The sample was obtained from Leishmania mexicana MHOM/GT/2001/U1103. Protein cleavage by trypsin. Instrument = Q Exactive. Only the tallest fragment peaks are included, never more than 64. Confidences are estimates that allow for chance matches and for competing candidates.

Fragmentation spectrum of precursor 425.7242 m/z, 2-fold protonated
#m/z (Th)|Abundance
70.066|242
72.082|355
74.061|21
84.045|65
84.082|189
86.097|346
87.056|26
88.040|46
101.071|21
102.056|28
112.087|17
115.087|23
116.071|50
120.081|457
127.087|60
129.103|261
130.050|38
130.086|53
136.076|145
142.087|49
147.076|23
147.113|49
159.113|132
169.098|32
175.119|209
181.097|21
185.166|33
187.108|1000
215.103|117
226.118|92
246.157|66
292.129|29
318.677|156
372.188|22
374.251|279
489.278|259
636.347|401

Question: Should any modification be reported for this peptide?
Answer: Modifications to report: none.

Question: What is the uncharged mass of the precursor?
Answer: The calculation (m/z − 1.00728) × 2 returns 849.434 Da.

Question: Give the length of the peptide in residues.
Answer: Residues: 7.

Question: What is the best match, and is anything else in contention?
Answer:
1. DVFDKAR (99%)

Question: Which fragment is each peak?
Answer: 72.082 imm. V, 84.082 imm. K-NH3, 88.040 a1, 112.087 imm. R-NH3, 120.081 imm. F, 175.119 y1, 187.108 a2, 215.103 b2, 246.157 y2, 318.677 y5++, 374.251 y3, 489.278 y4, 636.347 y5